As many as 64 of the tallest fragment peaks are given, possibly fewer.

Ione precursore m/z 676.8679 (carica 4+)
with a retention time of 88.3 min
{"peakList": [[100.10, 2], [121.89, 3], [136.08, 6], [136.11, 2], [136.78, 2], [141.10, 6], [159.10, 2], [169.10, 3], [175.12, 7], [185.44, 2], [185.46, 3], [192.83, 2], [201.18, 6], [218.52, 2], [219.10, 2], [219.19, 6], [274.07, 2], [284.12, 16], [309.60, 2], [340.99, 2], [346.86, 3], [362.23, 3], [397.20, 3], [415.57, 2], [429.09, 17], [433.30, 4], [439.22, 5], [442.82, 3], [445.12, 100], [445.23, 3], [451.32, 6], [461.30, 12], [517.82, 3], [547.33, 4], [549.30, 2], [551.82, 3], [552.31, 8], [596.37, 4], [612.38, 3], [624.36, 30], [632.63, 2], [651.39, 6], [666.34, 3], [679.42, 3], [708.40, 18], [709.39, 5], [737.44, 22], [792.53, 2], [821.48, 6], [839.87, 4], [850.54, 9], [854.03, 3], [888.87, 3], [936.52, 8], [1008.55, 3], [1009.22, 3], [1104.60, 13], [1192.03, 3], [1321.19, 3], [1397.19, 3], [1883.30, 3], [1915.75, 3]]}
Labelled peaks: 624.36 (b3), 737.44 (b4), 708.40 (y6), 284.12 (int. PAD), 1104.60 (y10), 461.30 (b2), 850.54 (b5), 552.31 (y4), 936.52 (y8), 175.12 (y1), 821.48 (y7), 651.39 (y5), 136.08 (Imm-Y), 439.22 (y3), 433.30 (a2), 596.37 (a3), 362.23 (b1), 397.20 (int. IPAD)
Possible peptides: {"[+304.2054]-GVYIIGSSGFDSIPADLGVLYTR": 0.99}
Modified residues: an iTRAQ 8-plex tag on the N-terminus | Precursor mass error: -0.1 ppm | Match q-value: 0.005 | Source protein: Saccharopine dehydrogenase-like oxidoreductase (Sccpdh, Q6AY30) | Order not fixed by the main ion series: G6-I13, P14-A15, Y21-T22

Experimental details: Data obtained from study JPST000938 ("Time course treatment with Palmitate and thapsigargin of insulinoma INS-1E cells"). Organism of origin: Rattus rattus. The sample: material: INS-1E insulinoma cells; strain: INS-1E. Proteins were subjected to digestion with trypsin. These are HCD spectra acquired on LTQ Orbitrap Velos.